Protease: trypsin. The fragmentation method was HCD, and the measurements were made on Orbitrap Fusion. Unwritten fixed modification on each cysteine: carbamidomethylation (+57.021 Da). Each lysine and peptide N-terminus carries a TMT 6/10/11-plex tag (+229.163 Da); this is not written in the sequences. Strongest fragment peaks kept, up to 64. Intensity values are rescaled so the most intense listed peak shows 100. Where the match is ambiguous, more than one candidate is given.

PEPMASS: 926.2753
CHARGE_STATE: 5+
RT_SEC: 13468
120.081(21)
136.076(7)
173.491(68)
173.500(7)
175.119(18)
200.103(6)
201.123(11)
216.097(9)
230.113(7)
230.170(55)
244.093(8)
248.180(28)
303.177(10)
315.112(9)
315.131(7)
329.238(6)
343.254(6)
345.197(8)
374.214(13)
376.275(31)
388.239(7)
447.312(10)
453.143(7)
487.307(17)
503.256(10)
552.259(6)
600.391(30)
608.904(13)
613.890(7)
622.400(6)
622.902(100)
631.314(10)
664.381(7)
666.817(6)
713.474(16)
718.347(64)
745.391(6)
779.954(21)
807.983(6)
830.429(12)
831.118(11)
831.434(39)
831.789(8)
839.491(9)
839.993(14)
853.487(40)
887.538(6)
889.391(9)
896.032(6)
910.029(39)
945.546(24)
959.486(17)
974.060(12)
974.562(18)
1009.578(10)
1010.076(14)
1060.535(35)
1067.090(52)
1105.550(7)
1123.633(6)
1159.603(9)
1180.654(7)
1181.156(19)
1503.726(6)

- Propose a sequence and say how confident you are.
  SAVLISSKPGCFIAGADINMLSACTTSQEVTQISQEAQR
Match probability: 0.99

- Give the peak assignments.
  120.081 -> immonium F; 175.119 -> y1; 200.103 -> internal AQ; 201.123 -> internal IS; 216.097 -> internal SQ; 230.113 -> internal TQ; 230.170 -> intact tag; 244.093 -> internal GAD; 303.177 -> y2; 315.112 -> internal PGC; 315.131 -> internal AGAD; 374.214 -> y3; 388.239 -> b2; 487.307 -> b3; 503.256 -> y4; 600.391 -> b4; 613.890 -> b8-H2O^2; 622.902 -> b8^2; 631.314 -> y5; 713.474 -> b5; 718.347 -> y6; 779.954 -> b11^2; 831.434 -> y7; 853.487 -> b12^2; 887.538 -> b7; 910.029 -> b13^2; 945.546 -> b14^2; 959.486 -> y8; 974.060 -> b15^2; 974.562 -> b15^2 13C; 1009.578 -> b16^2; 1010.076 -> b16^2 13C; 1060.535 -> y9; 1067.090 -> b17^2; 1123.633 -> b18^2; 1159.603 -> y10; 1180.654 -> b19^2; 1503.726 -> y13